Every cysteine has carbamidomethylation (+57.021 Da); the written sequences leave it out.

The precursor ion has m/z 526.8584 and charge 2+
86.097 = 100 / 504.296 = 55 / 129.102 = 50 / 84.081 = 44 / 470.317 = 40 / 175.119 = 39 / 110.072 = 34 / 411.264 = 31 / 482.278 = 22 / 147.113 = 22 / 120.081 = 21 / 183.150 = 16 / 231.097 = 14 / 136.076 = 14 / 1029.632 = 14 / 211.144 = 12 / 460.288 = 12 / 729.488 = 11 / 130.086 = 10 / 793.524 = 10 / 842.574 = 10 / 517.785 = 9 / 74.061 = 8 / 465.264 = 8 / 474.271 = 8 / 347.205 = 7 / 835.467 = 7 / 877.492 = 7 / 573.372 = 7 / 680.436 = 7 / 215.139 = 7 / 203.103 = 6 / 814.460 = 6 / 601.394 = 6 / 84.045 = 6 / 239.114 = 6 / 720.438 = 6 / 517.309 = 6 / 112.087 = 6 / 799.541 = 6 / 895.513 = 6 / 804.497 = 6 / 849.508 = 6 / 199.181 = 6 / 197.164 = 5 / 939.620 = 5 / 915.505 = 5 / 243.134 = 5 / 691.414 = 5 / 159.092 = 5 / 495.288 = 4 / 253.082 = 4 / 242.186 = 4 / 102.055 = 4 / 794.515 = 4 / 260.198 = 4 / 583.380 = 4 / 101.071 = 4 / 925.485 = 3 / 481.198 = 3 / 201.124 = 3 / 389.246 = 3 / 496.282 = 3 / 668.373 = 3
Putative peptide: LPLKIDIIK [confident]
Mods: none | Molecular formula: C51H93N11O12 | Calculated monoisotopic mass: 1051.7005 Da | Mass error: +1.6 ppm | Cleavages seen: 7 of 8 | Protein: tRNA-uridine aminocarboxypropyltransferase 1 (DTWD1, Q8N5C7) | Taxon: Homo sapiens | Order not fixed by the main ion series: I5-D6
Assigned peaks:
ion	m/z
imm. K-NH3	84.081
imm. L/I	86.097
y1-H2O	129.102
y1-NH3	130.086
y1	147.113
a2	183.150
b2	211.144
y2-H2O	242.186
y2	260.198
y8^2	470.317
y5-H2O	583.380
y5	601.394
b6	680.436
y6	729.488
b7	793.524
y7	842.574
y8	939.620

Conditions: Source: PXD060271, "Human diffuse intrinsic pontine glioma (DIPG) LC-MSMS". Taxonomy: Homo sapiens. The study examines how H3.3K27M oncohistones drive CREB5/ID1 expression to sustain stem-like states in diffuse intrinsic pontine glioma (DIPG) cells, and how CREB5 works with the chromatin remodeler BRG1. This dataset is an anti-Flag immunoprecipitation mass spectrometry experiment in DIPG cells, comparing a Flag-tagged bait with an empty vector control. Whole cell lysates pulled down with anti-Flag affinity gel; eluates run on SDS-PAGE, Coomassie-stained, all bands excised and in-gel digested; LC-MS/MS on Q Exactive HF; proteins searched against human UniProt at 1% FDR. Conditions of this sample: material: cells; extract: anti-Flag immunoprecipitation. Peptides were produced with trypsin as the protease. Instrument: Q Exactive HF (fragmentation by HCD).